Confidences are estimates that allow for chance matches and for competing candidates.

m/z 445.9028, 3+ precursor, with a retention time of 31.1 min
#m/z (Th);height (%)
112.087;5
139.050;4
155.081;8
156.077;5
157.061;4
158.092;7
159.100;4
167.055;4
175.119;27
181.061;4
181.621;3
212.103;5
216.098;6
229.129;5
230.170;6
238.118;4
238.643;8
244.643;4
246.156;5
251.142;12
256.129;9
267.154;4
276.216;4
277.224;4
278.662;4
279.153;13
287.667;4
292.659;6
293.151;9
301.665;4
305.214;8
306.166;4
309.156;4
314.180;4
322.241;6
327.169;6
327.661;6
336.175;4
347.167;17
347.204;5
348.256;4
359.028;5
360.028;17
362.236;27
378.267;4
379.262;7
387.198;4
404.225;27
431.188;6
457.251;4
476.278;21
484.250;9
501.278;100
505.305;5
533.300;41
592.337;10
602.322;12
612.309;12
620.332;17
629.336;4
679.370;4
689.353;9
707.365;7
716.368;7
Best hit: (+304.21)-GNGSSQPGTAR, firm
PTMs: a TMTpro tag on the N-terminus | Monoisotopic mass: 1334.6863 Da | Explained intensity: 69% | Bond coverage: 10 of 10 | Precursor neutral mass: 1334.687 Da
Fragment assignments: Imm-R-NH3 = 112.087, int(PG) = 155.081, y_1-NH3 = 158.092, y_1 = 175.119, int(SQ) = 216.098, y_2-NH3 = 229.129, int(PGT-H2O) = 238.118, y_2 = 246.156, y_5²⁺ = 251.142, int(PGT) = 256.129, whole tag = 305.214, y_6-H2O²⁺ = 306.166, int(PGTA) = 327.169, y_3 = 347.204, b_1 = 362.236, y_4-NH3 = 387.198, y_4 = 404.225, b_2 = 476.278, y_5-NH3 = 484.250, y_5 = 501.278, a_3 = 505.305, b_3 = 533.300, a_4 = 592.337, b_4-H2O = 602.322, y_6-NH3 = 612.309, b_4 = 620.332, y_6 = 629.336, a_5 = 679.370, b_5-H2O = 689.353, b_5 = 707.365, y_7 = 716.368

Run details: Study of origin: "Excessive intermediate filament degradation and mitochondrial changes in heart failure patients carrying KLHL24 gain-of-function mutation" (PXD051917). Sampled organism(s): Homo sapiens. Digested with trypsin. Instrument: Orbitrap Exploris 480 (fragmentation by HCD).